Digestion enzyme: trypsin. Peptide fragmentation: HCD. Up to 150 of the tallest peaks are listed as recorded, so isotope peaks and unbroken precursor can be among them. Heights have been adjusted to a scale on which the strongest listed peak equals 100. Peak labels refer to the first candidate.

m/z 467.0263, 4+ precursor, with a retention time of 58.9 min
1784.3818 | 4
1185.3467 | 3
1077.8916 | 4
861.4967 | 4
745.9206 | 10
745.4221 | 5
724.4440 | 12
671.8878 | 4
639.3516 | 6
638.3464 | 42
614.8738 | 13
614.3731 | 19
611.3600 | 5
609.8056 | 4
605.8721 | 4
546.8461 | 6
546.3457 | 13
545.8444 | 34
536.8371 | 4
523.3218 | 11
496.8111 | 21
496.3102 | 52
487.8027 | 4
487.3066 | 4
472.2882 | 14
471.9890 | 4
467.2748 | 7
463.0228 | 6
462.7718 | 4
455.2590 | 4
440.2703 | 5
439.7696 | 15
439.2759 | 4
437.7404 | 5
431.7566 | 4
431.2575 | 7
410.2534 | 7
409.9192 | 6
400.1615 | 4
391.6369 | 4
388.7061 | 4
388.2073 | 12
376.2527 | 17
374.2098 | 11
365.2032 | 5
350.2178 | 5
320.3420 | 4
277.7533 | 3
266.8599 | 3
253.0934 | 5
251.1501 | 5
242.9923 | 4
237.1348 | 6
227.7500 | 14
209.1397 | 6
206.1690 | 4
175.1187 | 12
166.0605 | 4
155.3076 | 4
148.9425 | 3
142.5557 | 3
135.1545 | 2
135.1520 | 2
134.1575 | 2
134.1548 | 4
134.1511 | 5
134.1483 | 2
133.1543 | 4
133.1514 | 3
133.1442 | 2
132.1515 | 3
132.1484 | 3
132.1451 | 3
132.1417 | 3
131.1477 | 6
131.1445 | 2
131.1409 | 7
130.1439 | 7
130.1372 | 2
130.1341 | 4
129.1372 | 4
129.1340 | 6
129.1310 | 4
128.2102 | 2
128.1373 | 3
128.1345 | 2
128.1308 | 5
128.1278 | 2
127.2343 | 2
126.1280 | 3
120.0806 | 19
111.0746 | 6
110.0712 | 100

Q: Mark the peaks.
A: {"175.1187": "y1", "472.2882": "y4", "439.7696": "y7++", "496.3102": "y8++", "545.8444": "y9++", "614.3731": "y10++", "409.9192": "y10+++", "671.8878": "y11++", "745.4221": "y12++", "376.2527": "b1", "523.3218": "b2", "638.3464": "b3", "388.2073": "b4++", "437.7404": "b5++", "455.2590": "y4-NH3", "611.3600": "y5-NH3", "724.4440": "y6-NH3", "861.4967": "y7-NH3", "431.2575": "y7-NH3++", "487.3066": "y8-H2O++", "536.8371": "y9-H2O++", "462.7718": "precursor-NH3++++", "209.1397": "int. HV-CO", "237.1348": "int. HV", "251.1501": "int. LH", "253.0934": "int. DH", "350.2178": "int. HVL", "400.1615": "int. FDH", "110.0712": "immonium H", "120.0806": "immonium F", "126.1280": "reporter ion", "128.1278": "reporter ion", "128.1308": "reporter ion", "128.1345": "reporter ion", "128.1373": "reporter ion", "129.1310": "reporter ion", "129.1340": "reporter ion", "129.1372": "reporter ion", "130.1341": "reporter ion", "130.1372": "reporter ion", "130.1439": "reporter ion", "131.1409": "reporter ion", "131.1445": "reporter ion", "131.1477": "reporter ion", "132.1417": "reporter ion", "132.1451": "reporter ion", "132.1484": "reporter ion", "132.1515": "reporter ion", "133.1442": "reporter ion", "133.1514": "reporter ion", "133.1543": "reporter ion", "134.1483": "reporter ion", "134.1511": "reporter ion", "134.1548": "reporter ion", "134.1575": "reporter ion", "135.1520": "reporter ion", "135.1545": "reporter ion", "111.0746": "immonium H isotope", "388.7061": "b4++ isotope", "410.2534": "y10+++ isotope", "431.7566": "y7-NH3++ isotope", "440.2703": "y7++ isotope", "463.0228": "precursor-NH3++++ isotope", "496.8111": "y8++ isotope", "546.3457": "y9++ isotope", "546.8461": "y9++ 2nd isotope", "614.8738": "y10++ isotope", "639.3516": "b3 isotope"}

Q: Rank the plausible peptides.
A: [TMTpro]-AFDHVLHLRPLSR
Est. probability: 99%
Lower-ranked matches: -

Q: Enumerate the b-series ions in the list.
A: b1, b2, b3, b4 and b5.